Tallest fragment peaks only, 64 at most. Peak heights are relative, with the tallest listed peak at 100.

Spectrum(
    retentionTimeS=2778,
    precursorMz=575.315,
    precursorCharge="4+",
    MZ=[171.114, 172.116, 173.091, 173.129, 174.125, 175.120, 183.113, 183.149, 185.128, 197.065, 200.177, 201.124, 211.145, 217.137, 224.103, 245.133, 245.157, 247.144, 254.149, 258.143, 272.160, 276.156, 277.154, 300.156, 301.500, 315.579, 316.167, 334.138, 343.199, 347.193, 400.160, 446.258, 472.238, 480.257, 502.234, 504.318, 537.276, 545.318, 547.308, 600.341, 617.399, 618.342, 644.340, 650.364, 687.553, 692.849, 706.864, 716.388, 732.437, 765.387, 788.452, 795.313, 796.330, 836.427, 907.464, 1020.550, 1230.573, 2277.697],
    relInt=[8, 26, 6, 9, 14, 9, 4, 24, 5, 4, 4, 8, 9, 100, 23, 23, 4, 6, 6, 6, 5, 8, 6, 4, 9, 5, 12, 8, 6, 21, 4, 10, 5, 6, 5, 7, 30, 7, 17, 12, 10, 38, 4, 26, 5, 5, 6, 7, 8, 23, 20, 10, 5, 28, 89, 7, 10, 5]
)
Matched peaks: 276.16 y2+ +EK, 347.19 y3+ +A, 446.26 y4+ +V, 547.31 y5+ +T, 618.34 y6+ +A, 788.45 y8+ +GL, 504.32 b4+, 617.40 b5+ +I, 732.44 b6+ +D, 258.14 y2-H2O+, 600.34 y6-H2O+, 211.15 b2-NH3+, 200.18 a2+, 254.15 internal ATV-H2O, 272.16 internal ATV, 300.16 internal VAE, 343.20 internal GLAT, 472.24 internal IDDK
Top hit: KVYLIDDKTDYGVGLATVAEK (prob. 90%)
Elemental formula: C104H168N24O34; Share of listed intensity explained: 25%; Cleavages seen: 9 of 20; Precursor neutral mass: 2297.231 Da; Order taken from the database: K1-L4, D7-V13, G14-L15, E20-K21

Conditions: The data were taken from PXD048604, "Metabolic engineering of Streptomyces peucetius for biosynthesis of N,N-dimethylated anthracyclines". Organism: Streptomyces peucetius subsp. caesius. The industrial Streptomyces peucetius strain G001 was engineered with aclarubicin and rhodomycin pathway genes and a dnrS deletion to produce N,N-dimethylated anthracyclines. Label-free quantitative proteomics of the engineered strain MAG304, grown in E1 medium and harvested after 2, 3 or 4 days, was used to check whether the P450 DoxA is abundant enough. The enzyme used for digestion was trypsin. Recorded with HCD fragmentation (instrument: Q Exactive HF).